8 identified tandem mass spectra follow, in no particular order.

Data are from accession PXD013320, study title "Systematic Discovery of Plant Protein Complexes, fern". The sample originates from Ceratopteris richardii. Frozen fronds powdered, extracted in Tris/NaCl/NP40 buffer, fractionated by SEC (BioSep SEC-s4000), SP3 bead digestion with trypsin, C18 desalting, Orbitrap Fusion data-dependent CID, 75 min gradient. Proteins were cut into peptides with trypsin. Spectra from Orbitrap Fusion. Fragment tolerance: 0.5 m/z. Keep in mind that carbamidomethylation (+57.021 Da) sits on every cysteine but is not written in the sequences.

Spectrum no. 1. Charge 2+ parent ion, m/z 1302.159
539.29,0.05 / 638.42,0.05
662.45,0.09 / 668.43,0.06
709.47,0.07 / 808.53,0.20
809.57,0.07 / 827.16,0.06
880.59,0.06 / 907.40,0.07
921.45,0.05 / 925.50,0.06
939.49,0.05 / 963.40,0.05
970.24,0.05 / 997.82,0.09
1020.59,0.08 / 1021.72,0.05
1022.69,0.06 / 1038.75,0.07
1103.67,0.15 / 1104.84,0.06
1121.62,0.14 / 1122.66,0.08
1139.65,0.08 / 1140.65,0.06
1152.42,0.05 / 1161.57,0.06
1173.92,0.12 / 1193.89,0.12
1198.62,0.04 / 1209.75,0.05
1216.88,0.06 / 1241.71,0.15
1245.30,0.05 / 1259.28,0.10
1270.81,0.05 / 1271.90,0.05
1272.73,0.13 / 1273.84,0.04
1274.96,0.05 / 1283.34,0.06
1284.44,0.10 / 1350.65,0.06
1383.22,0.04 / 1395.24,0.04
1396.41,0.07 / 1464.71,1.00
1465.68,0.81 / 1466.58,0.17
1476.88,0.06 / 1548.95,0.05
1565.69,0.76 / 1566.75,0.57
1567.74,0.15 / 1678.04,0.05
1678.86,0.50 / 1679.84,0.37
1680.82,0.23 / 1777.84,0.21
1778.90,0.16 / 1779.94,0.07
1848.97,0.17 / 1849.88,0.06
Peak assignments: [(662.45, "y6"), (1464.71, "y13"), (1565.69, "y14"), (1678.86, "y15"), (1777.84, "y16"), (1848.97, "y17"), (1173.92, "y22++"), (925.50, "b10"), (1038.75, "b11"), (1139.65, "b12"), (1350.65, "y12-NH3"), (638.42, "b7-H2O"), (808.53, "b9-H2O"), (907.40, "b10-H2O"), (1020.59, "b11-H2O"), (1121.62, "b12-H2O"), (809.57, "b9-H2O iso1"), (1021.72, "b11-H2O iso1"), (1122.66, "b12-H2O iso1"), (1140.65, "b12 iso1"), (1465.68, "y13 iso1"), (1566.75, "y14 iso1"), (1679.84, "y15 iso1"), (1778.90, "y16 iso1"), (1849.88, "y17 iso1")]
Proposed peptides:
1) VSAPVSDVAVLTPENFDSIALDESK, probability 0.90
Intensity explained: 67%; Bond coverage: 7 of 24; Protein's organism: Ceratopteris richardii; Neutral mass: 2602.303 Da

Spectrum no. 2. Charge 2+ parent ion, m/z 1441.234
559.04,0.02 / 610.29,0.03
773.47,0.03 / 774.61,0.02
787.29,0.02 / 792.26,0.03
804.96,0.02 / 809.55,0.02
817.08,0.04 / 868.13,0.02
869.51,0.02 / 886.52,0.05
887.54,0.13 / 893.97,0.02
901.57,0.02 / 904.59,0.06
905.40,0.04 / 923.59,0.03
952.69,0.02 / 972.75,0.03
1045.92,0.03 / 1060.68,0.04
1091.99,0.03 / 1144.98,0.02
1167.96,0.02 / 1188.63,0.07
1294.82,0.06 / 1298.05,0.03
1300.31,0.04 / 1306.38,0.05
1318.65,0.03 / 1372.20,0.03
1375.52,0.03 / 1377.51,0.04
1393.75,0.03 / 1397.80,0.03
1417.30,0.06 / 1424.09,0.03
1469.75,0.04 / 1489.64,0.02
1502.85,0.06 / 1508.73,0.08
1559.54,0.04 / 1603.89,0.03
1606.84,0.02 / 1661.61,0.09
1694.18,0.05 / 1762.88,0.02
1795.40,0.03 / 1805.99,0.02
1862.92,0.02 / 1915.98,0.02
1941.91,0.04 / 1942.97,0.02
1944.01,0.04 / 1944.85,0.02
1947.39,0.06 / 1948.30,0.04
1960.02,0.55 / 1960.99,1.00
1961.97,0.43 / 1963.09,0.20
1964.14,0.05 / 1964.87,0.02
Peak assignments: [(901.57, "y8"), (972.75, "y9"), (1188.63, "y11"), (1502.85, "y14"), (1603.89, "y15"), (1862.92, "y18"), (1960.02, "y19"), (809.55, "b8"), (1941.91, "y19-H2O"), (904.59, "b9-H2O"), (905.40, "b9-H2O iso1")]
Proposed peptides:
1) TTSATSFIIPTTGTGAWESALTNTLSPR, probability 0.90
Intensity explained: 22%; Bond coverage: 8 of 27; Protein's organism: Ceratopteris richardii; Neutral mass: 2880.453 Da

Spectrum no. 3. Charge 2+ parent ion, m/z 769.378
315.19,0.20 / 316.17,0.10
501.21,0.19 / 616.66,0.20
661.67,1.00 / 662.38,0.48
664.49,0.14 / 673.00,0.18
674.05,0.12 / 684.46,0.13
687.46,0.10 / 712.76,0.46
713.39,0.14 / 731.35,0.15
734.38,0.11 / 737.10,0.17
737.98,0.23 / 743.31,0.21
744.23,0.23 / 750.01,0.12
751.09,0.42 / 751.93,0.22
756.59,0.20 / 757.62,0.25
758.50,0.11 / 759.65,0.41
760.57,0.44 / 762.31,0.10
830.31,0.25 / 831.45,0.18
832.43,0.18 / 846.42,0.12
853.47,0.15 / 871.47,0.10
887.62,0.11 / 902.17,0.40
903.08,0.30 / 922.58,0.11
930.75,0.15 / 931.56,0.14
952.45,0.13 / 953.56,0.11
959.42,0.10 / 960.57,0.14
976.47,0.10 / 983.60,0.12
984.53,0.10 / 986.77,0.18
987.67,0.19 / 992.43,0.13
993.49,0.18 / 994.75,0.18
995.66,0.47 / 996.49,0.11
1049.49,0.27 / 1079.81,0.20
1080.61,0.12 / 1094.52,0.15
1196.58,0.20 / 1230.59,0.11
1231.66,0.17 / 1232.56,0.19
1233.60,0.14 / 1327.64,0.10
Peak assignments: [(731.35, "y7"), (992.43, "y9"), (1049.49, "y10"), (1196.58, "y11"), (1327.64, "y12"), (664.49, "y12++"), (712.76, "y13++"), (922.58, "b8"), (1232.56, "b12-H2O"), (760.57, "p-H2O++"), (1233.60, "b12-H2O iso1")]
Proposed peptides:
1) LPMFGCTDSAAVLR, probability 0.99
Intensity explained: 18%; Bond coverage: 7 of 13; Protein's organism: Ceratopteris richardii; Neutral mass: 1536.741 Da

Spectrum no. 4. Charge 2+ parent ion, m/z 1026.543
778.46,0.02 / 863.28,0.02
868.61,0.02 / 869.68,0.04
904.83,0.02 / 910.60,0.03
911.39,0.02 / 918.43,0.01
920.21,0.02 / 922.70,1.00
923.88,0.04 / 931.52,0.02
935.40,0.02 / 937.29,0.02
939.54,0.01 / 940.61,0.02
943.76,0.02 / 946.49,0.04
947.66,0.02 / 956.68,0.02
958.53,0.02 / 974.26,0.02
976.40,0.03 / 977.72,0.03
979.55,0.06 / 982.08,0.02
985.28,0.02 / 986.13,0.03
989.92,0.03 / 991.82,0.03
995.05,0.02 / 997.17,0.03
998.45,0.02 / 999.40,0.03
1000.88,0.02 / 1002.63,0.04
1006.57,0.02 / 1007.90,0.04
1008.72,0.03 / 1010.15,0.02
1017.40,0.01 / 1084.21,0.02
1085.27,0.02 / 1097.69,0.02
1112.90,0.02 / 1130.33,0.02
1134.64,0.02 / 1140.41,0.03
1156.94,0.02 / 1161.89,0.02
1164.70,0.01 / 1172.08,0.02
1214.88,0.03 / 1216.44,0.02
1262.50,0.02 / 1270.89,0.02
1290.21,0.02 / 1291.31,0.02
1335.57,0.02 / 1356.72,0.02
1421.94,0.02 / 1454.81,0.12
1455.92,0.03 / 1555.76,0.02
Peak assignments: [(1454.81, "y13"), (910.60, "b8"), (1455.92, "y13 iso1")]
Proposed peptides:
1) YGYITPSQAQAIQLEITR, probability 0.90
Intensity explained: 7%; Bond coverage: 2 of 17; Protein's organism: Ceratopteris richardii; Neutral mass: 2051.071 Da

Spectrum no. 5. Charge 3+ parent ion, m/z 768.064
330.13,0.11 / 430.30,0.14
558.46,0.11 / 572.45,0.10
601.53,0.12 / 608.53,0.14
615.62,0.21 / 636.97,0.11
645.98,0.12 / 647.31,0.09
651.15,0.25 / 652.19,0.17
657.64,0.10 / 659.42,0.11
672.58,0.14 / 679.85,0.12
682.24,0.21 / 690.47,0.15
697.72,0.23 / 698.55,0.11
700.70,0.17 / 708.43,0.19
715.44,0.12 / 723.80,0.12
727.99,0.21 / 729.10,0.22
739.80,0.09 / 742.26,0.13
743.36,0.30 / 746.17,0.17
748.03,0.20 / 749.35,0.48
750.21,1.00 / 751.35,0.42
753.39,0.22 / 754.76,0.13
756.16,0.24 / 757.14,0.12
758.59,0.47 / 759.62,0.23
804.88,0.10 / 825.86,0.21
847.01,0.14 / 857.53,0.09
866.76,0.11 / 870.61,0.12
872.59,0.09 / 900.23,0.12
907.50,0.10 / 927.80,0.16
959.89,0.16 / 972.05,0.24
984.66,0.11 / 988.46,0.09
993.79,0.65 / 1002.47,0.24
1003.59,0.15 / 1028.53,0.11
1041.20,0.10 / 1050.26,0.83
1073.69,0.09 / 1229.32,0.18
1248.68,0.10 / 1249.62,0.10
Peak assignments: [(430.30, "y4"), (558.46, "y5"), (659.42, "y6"), (758.59, "y7"), (1073.69, "y10"), (700.70, "y13++"), (729.10, "y14++"), (715.44, "b14++"), (993.79, "b19++"), (1050.26, "b20++"), (651.15, "y12++ or b13++"), (1002.47, "y9 or b10"), (759.62, "y7 iso1")]
Proposed peptides:
1) SQSDTVVEGVNIAEDVTQLIGK, probability 0.90
Intensity explained: 29%; Bond coverage: 10 of 21; Protein's organism: Ceratopteris richardii; Neutral mass: 2301.170 Da

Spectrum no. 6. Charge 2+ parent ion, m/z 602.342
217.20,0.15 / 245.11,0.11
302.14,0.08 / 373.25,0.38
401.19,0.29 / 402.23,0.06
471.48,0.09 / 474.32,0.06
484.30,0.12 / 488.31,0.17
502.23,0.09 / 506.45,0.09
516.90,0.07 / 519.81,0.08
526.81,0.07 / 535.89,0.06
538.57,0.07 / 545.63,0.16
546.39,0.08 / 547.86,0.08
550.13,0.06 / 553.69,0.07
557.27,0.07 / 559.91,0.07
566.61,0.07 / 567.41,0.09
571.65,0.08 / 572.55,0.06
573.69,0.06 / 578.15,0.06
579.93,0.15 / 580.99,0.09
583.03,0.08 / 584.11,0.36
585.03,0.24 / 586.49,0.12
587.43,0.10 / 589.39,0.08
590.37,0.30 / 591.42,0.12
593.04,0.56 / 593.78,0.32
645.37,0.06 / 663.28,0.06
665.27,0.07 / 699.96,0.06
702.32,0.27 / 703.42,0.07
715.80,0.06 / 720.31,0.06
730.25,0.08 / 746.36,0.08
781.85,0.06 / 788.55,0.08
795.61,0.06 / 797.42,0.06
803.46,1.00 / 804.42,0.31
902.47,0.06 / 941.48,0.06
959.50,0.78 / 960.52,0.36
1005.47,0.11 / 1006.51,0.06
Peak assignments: [(373.25, "y3"), (488.31, "y4"), (702.32, "y6"), (803.46, "y7"), (959.50, "y9"), (245.11, "b2"), (302.14, "b3"), (401.19, "b4"), (502.23, "b5"), (941.48, "y9-H2O"), (484.30, "b5-H2O"), (217.20, "a2"), (474.32, "a5"), (593.04, "p-H2O++"), (703.42, "y6 iso1"), (804.42, "y7 iso1"), (960.52, "y9 iso1")]
Proposed peptides:
1) LMGVTTLDVVR, probability 0.99
Intensity explained: 51%; Bond coverage: 6 of 10; Protein's organism: Ceratopteris richardii; Neutral mass: 1202.669 Da

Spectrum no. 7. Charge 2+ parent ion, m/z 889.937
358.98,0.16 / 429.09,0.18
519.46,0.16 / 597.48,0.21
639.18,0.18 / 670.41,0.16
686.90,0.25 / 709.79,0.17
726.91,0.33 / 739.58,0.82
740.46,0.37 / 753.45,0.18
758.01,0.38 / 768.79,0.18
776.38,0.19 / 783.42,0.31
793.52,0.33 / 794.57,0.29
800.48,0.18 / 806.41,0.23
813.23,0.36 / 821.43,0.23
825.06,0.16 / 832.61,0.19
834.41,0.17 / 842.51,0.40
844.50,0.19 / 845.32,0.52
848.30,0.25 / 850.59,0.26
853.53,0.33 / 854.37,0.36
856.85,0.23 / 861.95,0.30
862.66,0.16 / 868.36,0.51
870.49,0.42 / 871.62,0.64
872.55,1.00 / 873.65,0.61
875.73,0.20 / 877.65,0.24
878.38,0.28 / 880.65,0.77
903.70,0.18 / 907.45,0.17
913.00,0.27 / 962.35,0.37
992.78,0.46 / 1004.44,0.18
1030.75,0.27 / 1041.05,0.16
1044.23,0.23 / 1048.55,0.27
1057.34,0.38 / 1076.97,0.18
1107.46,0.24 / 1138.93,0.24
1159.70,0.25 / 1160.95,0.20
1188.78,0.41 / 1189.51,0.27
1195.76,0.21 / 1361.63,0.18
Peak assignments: [(872.55, "y8"), (1159.70, "y11"), (1361.63, "y13"), (907.45, "b9"), (1107.46, "b11"), (880.65, "p-H2O++"), (873.65, "y8 iso1")]
Proposed peptides:
1) SKDSSDGTEEALVAELK, probability 0.90
Intensity explained: 17%; Bond coverage: 4 of 16; Protein's organism: Ceratopteris richardii; Neutral mass: 1777.859 Da

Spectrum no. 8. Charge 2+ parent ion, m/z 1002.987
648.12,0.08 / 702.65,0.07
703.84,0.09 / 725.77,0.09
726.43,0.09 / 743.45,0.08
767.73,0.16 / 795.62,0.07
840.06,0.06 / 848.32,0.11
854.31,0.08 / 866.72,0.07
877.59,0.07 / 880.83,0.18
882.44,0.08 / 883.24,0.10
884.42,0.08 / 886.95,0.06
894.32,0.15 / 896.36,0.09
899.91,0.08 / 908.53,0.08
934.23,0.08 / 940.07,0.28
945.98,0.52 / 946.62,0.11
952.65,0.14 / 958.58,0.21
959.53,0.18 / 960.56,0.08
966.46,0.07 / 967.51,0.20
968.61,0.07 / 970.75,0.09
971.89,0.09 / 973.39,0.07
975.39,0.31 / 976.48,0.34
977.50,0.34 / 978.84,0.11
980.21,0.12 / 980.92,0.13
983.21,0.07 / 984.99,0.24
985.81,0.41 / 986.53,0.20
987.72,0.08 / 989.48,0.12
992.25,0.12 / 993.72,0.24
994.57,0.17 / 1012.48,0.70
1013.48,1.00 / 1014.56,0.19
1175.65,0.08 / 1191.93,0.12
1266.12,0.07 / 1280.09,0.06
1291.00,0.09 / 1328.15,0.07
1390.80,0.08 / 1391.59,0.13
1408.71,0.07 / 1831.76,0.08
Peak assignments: [(648.12, "y6"), (1012.48, "y10"), (1175.65, "y11"), (1390.80, "y13"), (795.62, "y15++"), (952.65, "y18++"), (743.45, "b7"), (726.43, "b7-NH3"), (975.39, "b9-H2O"), (976.48, "b9-NH3")]
Proposed peptides:
1) TDAQAQQSYPPLGASSLDR, probability 0.90
Intensity explained: 20%; Bond coverage: 7 of 18; Protein's organism: Ceratopteris richardii; Neutral mass: 2003.959 Da